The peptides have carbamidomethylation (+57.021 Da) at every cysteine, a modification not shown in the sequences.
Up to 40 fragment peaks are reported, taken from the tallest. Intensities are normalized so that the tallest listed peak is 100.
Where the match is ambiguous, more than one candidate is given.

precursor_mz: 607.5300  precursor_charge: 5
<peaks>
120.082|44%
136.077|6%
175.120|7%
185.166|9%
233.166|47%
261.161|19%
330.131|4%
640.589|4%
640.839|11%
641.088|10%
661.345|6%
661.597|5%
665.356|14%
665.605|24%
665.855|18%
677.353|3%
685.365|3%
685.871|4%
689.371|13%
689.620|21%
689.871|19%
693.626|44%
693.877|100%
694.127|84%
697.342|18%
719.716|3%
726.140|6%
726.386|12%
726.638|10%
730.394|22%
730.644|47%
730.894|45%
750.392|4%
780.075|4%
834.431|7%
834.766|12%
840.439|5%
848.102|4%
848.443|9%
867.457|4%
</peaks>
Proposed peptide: [Carbamyl]-LFLVYAKQWWREYLQIRPSHNSR
Est. probability: 55%
Neutral mass: 3032.614 Da
What each peak is:
<peaks>
120.082|44% immonium F
136.077|6% immonium Y
175.120|7% y1
185.166|9% unknown
233.166|47% unknown
261.161|19% unknown
330.131|4% unknown
640.589|4% unknown
640.839|11% unknown
641.088|10% unknown
661.345|6% unknown
661.597|5% unknown
665.356|14% unknown
665.605|24% unknown
665.855|18% unknown
677.353|3% y11-NH3^2
685.365|3% unknown
685.871|4% y11^2
689.371|13% unknown
689.620|21% unknown
689.871|19% b10^2
693.626|44% unknown
693.877|100% unknown
694.127|84% unknown
697.342|18% y6
719.716|3% unknown
726.140|6% unknown
726.386|12% unknown
726.638|10% unknown
730.394|22% unknown
730.644|47% unknown
730.894|45% unknown
750.392|4% y12^2
780.075|4% unknown
834.431|7% unknown
834.766|12% unknown
840.439|5% unknown
848.102|4% unknown
848.443|9% unknown
867.457|4% unknown
</peaks>

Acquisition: Sample organism: Homo sapiens. The protease used was trypsin. Fragmentation type: HCD.